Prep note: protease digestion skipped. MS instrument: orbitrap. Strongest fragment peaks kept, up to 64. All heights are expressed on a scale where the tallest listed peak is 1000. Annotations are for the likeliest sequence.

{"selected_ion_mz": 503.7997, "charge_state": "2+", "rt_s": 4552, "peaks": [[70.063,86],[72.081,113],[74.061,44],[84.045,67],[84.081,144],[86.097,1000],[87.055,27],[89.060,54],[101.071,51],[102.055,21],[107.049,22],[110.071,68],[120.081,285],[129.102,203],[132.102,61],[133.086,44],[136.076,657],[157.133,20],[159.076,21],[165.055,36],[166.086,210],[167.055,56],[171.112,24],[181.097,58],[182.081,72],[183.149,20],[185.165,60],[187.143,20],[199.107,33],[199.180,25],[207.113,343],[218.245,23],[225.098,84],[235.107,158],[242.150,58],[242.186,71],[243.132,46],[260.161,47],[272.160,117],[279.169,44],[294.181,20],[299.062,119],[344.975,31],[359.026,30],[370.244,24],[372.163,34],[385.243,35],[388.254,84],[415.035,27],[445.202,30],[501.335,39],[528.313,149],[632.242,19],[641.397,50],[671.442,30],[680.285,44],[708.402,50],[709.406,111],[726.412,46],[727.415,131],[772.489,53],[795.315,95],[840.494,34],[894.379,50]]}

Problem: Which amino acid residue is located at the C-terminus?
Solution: The residue is leucine or isoleucine (L/I).

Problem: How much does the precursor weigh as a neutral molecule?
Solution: The expression (m/z − 1.00728) × 2 evaluates to 1005.585 Da.

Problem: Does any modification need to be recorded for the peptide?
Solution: No modification to report.

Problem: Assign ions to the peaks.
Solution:
132.102: y1
260.161: y2
388.254: y3
501.335: y4
671.442: y6
772.489: y7
235.107: b2
242.150: y2-H2O
243.132: y2-NH3
370.244: y3-H2O
207.113: a2
159.076: int. TG
171.112: int. GL
242.186: int. LK
272.160: int. TGL
385.243: int. TGLL
74.061: imm T
84.045: imm Q-NH3
84.081: imm K-NH3
86.097: imm L/I
101.071: imm Q
136.076: imm Y

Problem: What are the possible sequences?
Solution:
  YATGLLKQL [almost certain, 99%]

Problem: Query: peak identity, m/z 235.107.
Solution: At m/z 235.107: b2, corresponding to the first 2 residues (YA), charge 1+.

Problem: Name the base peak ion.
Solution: The signal at m/z 86.097 corresponds to imm L/I, namely the immonium ion of leucine or isoleucine.